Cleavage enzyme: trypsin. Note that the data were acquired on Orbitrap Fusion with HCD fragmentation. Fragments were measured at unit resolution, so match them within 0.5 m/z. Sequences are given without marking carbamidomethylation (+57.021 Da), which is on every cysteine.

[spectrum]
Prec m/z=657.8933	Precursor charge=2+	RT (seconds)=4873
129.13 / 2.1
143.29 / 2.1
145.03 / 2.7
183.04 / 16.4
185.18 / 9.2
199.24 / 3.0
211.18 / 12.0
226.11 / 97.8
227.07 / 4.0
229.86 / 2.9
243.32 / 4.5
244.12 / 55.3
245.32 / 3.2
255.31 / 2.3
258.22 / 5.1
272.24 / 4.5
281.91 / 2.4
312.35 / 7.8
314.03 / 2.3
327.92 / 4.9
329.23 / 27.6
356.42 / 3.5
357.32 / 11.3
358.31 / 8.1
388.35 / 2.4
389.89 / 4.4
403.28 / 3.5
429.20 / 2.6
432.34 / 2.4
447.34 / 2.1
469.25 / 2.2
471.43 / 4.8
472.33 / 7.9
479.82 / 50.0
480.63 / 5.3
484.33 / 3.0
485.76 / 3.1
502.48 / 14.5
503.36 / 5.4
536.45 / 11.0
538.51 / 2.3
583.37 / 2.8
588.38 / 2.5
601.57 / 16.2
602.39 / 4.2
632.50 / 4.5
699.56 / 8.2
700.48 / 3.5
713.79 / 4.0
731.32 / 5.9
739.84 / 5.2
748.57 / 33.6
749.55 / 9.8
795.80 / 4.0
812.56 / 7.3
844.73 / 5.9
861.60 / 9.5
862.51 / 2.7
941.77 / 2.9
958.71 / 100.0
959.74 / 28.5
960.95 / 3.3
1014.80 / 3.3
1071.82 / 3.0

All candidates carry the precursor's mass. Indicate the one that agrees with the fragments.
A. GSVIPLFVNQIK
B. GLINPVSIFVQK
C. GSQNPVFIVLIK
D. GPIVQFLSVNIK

Answer: A

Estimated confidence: 0.99
Matched peaks:
y1-18: 129.13
b3-18: 226.11
y2-17: 243.32
b3: 244.12
a4: 329.23
b4: 357.32
y3: 388.35
y8^2: 479.82
y4-18: 484.33
y4: 502.48
y4 M+1: 503.36
y9^2: 536.45
y5: 601.57
y5 M+1: 602.39
y6: 748.57
y6 M+1: 749.55
y7: 861.60
y7 M+1: 862.51
y8: 958.71
y8 M+1: 959.74
y9: 1071.82